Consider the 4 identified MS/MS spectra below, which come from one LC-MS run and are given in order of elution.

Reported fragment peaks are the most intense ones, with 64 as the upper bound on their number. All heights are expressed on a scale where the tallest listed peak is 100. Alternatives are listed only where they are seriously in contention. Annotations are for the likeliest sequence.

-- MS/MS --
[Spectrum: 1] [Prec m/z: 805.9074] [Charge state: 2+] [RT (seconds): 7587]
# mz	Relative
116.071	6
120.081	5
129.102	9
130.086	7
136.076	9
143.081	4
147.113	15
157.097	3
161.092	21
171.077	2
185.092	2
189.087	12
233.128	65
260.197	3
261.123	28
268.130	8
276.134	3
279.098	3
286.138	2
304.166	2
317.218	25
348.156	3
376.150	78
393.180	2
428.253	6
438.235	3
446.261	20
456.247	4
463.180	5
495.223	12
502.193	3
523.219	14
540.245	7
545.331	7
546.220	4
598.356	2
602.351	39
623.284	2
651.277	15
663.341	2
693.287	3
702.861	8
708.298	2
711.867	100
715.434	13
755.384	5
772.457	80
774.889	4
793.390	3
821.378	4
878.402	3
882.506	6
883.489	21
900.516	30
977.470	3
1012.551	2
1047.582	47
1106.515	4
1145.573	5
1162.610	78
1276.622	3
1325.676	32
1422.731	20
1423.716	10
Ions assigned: y1 +K at 147.113; y2 +L at 260.197; y3 +G at 317.218; y4 +E at 446.261; y5 +V at 545.331; y6 +G at 602.351; y7 +L at 715.434; y8 +G at 772.457; y9 +Q at 900.516; y10 +F at 1047.582; y11 +D at 1162.610; y12 +Y at 1325.676; y12++ at 663.341; y13 +P at 1422.731; y13++ at 711.867; y14++ +S at 755.384; b2 +TS at 189.087; b3 +P at 286.138; y1-H2O at 129.102; y1-NH3 at 130.086; y4-H2O at 428.253; y9-H2O at 882.506; y9-NH3 at 883.489; y13-H2O++ at 702.861; b2-H2O at 171.077; b3-H2O at 268.130; b5-H2O at 546.220; b6-H2O at 693.287; a2 at 161.092; GV internal at 157.097; SP internal at 185.092; PY-CO internal at 233.128; PY internal at 261.123; FQ internal at 276.134; YD internal at 279.098; SPY internal at 348.156; PYD internal at 376.150; SPYD internal at 463.180; PYDF internal at 523.219; PYDFQ internal at 651.277; PYDFQG internal at 708.298; Imm-F at 120.081; Imm-Y at 136.076
Peptide candidates:
1. TSPYDFQGLGVEGLK (0.99)
Mods: none | Formula: C73H111N17O24 | Bonds covered: 14 of 14 | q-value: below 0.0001 | Precursor neutral mass: 1609.800 Da

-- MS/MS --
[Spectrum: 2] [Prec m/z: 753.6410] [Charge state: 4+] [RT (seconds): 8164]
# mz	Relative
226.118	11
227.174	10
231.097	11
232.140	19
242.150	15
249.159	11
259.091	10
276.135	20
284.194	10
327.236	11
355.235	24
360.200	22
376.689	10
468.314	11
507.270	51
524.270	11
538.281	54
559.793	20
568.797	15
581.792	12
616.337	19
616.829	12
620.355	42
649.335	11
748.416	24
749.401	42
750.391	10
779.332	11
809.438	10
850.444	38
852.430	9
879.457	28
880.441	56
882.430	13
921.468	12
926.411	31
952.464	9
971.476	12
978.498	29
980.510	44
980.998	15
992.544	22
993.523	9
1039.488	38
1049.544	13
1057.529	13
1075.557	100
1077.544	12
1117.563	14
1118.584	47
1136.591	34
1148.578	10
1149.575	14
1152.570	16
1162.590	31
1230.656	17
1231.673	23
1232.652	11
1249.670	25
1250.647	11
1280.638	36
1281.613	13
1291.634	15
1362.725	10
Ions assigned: y2 +GR at 232.140; y3 +Q at 360.200; y4 +F at 507.270; y5 +I at 620.355; y6 +E at 749.401; y7 +T at 850.444; y8 +A at 921.468; y9 +G at 978.498; y10 +P at 1075.557; y10++ at 538.281; y11 +S at 1162.590; y11++ at 581.792; y12 +E at 1291.634; b8 at 649.335; b9 +V at 748.416; b10 +M at 879.457; b11 +L at 992.544; b12 +G at 1049.544; b13 +S at 1136.591; b13++ at 568.797; b14 +L at 1249.670; y10-H2O at 1057.529; b13-H2O at 1118.584; b13-H2O++ at 559.793; b14-H2O at 1231.673; b14-H2O++ at 616.337; PGA internal at 226.118; LL internal at 227.174; TE internal at 231.097; LAG internal at 242.150; EE internal at 259.091; FQ internal at 276.135; LLAG internal at 355.235
Peptide candidates:
1. ALAAGGHAVMLGSLLAGTEESPGATEIFQGR (0.90)
Mods: none | Formula: C130H211N37O43S | Bonds covered: 18 of 30 | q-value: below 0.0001 | Precursor neutral mass: 3010.535 Da

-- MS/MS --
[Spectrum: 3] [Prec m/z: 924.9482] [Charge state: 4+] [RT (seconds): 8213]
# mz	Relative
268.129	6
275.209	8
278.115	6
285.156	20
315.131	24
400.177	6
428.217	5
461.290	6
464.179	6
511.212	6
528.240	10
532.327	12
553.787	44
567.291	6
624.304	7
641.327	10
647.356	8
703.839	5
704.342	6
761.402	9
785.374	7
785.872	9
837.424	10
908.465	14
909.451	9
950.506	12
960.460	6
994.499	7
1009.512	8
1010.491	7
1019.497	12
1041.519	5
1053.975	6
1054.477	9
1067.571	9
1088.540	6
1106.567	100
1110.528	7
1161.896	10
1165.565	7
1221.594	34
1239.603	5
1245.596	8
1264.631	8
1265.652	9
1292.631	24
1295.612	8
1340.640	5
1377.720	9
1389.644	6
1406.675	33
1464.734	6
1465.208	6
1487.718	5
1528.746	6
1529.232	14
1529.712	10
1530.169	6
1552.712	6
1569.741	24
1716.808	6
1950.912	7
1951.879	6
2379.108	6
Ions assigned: y2 +KK at 275.209; y3 +W at 461.290; y4 +A at 532.327; y5 +D at 647.356; y6 +N at 761.402; y7 +F at 908.465; y8 +T at 1009.512; y9 +P at 1106.567; y9++ at 553.787; y10 +D at 1221.594; y11 +A at 1292.631; y12 +N at 1406.675; y12++ at 703.839; y13 +Y at 1569.741; y13++ at 785.374; y14 +F at 1716.808; y18++ at 1053.975; y19++ +L at 1110.528; y22++ +GNV at 1245.596; y28++ at 1528.746; y28+++ at 1019.497; y32+++ at 1161.896; b3 +NVA at 285.156; b5 +DQ at 528.240; b6 +I at 641.327; b13 at 1264.631; y12-NH3 at 1389.644; y13-NH3 at 1552.712; b3-NH3 at 268.129; b5-NH3 at 511.212; b6-NH3 at 624.304; YN internal at 278.115; ADQ internal at 315.131; ADQI internal at 428.217; YNAD internal at 464.179; y12++ isotope at 704.342; y13++ isotope at 785.872; y18++ isotope at 1054.477
Peptide candidates:
1. NVADQIGATTHVGNVLSSDTFYNADPTFNDAWKK (0.99)
Mods: none | Formula: C163H242N44O55 | Bonds covered: 21 of 33 | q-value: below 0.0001 | Precursor neutral mass: 3695.764 Da

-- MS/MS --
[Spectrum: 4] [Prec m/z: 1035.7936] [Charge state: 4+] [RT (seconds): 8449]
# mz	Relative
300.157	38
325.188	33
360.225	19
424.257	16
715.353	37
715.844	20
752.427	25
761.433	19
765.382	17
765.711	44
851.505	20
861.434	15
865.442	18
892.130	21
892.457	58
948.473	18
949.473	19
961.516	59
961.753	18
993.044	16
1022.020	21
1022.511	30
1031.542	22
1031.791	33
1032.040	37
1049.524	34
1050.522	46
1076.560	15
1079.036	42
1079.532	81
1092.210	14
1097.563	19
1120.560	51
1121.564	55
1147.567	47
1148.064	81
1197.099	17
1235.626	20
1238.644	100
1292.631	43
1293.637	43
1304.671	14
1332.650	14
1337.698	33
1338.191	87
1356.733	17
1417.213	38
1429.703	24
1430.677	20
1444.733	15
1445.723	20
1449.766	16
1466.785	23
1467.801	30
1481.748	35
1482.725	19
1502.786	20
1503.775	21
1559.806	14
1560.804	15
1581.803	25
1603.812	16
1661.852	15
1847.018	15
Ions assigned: y7 at 761.433; y9 +SI at 961.516; y11 +C(+57.02)N at 1235.626; y12 +G at 1292.631; y13 +H at 1429.703; y13++ at 715.353; y19++ at 1022.020; y20++ +G at 1050.522; y21++ +G at 1079.036; y22++ +H at 1147.567; y22+++ at 765.382; y23++ +V at 1197.099; y26++ +PAL at 1337.698; y26+++ at 892.130; b3 +DAI at 300.157; b7 at 752.427; b8 +V at 851.505; b14 at 1466.785; b18 at 1847.018; b30+++ at 1022.511; y14-H2O at 1482.725; b14-NH3 at 1449.766; b31-NH3++ at 1581.803; p-NH3++++ at 1031.542; PNL internal at 325.188; PNLV internal at 424.257; y22+++ isotope at 765.711; y26+++ isotope at 892.457; p-NH3++++ isotope at 1031.791; p-NH3++++ 2nd isotope at 1032.040; y21++ isotope at 1079.532; y22++ isotope at 1148.064; y12 isotope at 1293.637; y26++ isotope at 1338.191; b14 isotope at 1467.801
Peptide candidates:
1. DAIKPNLVQSIEGTPALVHGGPFANIAHGC(+57.02)NSILATETAR (0.90)
Mods: carbamidomethylation on C30 | Formula: C180H291N53O57S | Bonds covered: 15 of 39 | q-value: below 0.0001 | Precursor neutral mass: 4139.145 Da
Probable second peptide in the scan: AAEKAGIEGLDEFLTGPTAIATSSEDAVAAAK, 3+, precursor 1035.53. Ions: y4 at 360.225; y9 at 861.434; y10 at 948.473; y11 at 1049.524; y12 at 1120.560; y14 at 1304.671; b14 at 1444.733; y16 at 1502.786; y17 at 1559.806

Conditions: The sample comes from Staphylococcus aureus. Sample details: material: cytoplasmic proteins; method: label-free nanoLC-MS/MS. Peptides were generated by digestion with trypsin.